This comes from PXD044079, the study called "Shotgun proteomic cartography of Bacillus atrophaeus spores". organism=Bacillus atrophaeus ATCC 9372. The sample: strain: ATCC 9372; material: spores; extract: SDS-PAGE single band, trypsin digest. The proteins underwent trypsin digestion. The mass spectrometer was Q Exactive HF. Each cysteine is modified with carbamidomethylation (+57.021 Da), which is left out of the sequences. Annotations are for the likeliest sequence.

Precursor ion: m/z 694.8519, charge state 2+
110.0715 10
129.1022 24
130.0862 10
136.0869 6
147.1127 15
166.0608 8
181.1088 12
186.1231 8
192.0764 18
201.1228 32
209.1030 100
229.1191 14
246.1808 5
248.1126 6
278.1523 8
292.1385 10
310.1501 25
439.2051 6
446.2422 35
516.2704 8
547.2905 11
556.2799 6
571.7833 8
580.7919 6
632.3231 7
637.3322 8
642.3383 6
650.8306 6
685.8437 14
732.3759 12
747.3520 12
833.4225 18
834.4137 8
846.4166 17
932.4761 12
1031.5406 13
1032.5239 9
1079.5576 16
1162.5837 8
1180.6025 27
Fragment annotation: 147.1127 is y1 +K, 278.1523 is y2 +M, 446.2422 is y4 +PA, 547.2905 is y5 +T, 732.3759 is y7 +GQ, 833.4225 is y8 +T, 932.4761 is y9 +V, 1079.5576 is y10 +F, 1180.6025 is y11 +T, 209.1030 is b2 +AH, 310.1501 is b3 +T, 556.2799 is b5 +FV, 129.1022 is y1-H2O, 130.0862 is y1-NH3, 1162.5837 is y11-H2O, 292.1385 is b3-H2O, 439.2051 is b4-H2O, 181.1088 is a2, 685.8437 is p-H2O 2+, 201.1228 is int(VT), 110.0715 is H immonium
Candidate peptides:
1. AHTFVTGQTPAMK, probability 0.99
PTMs: none
Formula: C61H97N17O18S
Calculated mass: 1387.6918 Da
Mass error: -1.9 ppm
Bond coverage: 9 of 12
Measured neutral mass: 1387.689 Da
Order not fixed by the main ion series: A1-H2, G7-Q8, P10-A11
Likely co-fragmented peptide: DLEGKVDEEQVK, charge 2, m/z 694.85; its peaks: 229.1191 is b2, 246.1808 is y2, 632.3231 is y5, 747.3520 is y6, 846.4166 is y7, 1031.5406 is y9